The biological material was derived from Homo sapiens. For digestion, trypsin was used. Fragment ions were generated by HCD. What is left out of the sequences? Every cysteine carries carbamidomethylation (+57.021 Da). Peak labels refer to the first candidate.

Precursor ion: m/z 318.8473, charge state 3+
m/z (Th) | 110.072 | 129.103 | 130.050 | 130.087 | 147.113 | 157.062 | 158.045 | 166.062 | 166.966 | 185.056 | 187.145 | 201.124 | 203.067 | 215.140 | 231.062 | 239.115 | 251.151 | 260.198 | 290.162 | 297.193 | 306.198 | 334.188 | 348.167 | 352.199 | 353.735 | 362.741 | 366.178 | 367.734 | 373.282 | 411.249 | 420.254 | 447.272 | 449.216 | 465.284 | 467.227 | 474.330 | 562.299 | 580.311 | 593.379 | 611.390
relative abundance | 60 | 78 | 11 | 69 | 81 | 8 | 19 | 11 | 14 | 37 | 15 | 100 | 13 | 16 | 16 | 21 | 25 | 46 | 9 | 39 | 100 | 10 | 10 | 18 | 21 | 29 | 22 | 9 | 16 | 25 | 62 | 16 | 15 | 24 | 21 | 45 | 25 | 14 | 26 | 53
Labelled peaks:
y1 +K 147.113
y2 +L 260.198
y3 +L 373.282
y3^2+ 187.145
y4 +T 474.330
y5 +H 611.390
y5^2+ 306.198
y6^2+ +I 362.741
y7^2+ +D 420.254
b2 +N[Deamidated]D 231.062
y1-H2O 129.103
y1-NH3 130.087
y5-H2O 593.379
y5-H2O^2+ 297.193
y6-H2O^2+ 353.735
y7-H2O^2+ 411.249
a2 203.067
int(TL) 215.140
int(HT) 239.115
int(IH) 251.151
int(IHT-H2O) 334.188
int(IHT) 352.199
int(DIH) 366.178
int(IHTL) 465.284
int(DIHT) 467.227
immonium H 110.072
Sequence: N[Deamidated]DIHTLLK
How sure: high
Other candidates: n/a
Modifications: deamidation on N1; Calculated monoisotopic mass: 953.5182 Da; Bond coverage: 7 of 7; Protein's organism: Homo sapiens; Precursor neutral mass: 953.520 Da